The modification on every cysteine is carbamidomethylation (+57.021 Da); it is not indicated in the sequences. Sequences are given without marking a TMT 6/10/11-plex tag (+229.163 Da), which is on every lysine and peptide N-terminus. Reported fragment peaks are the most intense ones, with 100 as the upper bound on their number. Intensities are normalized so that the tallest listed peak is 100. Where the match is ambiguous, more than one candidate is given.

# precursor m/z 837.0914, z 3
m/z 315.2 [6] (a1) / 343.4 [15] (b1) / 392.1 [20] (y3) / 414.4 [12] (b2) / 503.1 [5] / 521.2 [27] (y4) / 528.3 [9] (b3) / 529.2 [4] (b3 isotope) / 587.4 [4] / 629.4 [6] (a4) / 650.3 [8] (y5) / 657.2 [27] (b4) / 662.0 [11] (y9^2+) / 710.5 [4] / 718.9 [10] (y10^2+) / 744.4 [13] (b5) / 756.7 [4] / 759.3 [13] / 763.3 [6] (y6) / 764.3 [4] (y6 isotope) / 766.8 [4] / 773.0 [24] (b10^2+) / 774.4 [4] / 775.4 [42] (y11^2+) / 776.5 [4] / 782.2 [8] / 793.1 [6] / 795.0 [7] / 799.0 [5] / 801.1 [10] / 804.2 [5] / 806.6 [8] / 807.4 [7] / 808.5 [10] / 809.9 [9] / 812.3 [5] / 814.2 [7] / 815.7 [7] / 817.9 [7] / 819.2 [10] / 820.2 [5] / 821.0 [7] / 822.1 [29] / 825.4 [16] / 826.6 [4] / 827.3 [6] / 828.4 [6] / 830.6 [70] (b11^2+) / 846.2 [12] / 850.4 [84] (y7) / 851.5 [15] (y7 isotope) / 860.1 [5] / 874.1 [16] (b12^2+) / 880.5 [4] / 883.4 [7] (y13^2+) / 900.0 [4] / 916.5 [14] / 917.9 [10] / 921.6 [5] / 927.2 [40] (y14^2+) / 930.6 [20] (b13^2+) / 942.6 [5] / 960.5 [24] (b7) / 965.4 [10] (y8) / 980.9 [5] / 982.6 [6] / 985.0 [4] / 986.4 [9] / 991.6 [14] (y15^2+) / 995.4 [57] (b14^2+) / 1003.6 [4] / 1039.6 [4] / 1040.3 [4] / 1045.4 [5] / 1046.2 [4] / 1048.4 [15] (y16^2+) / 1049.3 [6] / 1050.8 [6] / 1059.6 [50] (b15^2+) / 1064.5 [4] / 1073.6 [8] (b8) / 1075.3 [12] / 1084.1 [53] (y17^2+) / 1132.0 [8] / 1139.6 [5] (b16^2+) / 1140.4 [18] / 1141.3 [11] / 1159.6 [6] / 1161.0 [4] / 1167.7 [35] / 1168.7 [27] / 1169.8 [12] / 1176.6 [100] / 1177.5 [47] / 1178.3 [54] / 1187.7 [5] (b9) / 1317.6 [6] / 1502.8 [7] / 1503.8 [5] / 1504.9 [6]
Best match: LANESSELNKDSIEECGR
Probability: 99%
PTMs: only the fixed ones
Theoretical neutral mass: 2508.2532 Da
Error: -0.3 ppm
Bond coverage: 15 of 17
Observed mass: 2508.252 Da
Order not fixed by the main ion series: S6-E7, G17-R18

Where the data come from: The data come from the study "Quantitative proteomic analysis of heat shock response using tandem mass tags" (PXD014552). The sample is from Saccharomyces cerevisiae. Sample details: run type: fraction series; method: TMT 2-plex, multinotch SPS-MS3, Orbitrap Fusion; fraction: super-fraction 7. The fragment scans are low resolution (about ±0.5 m/z).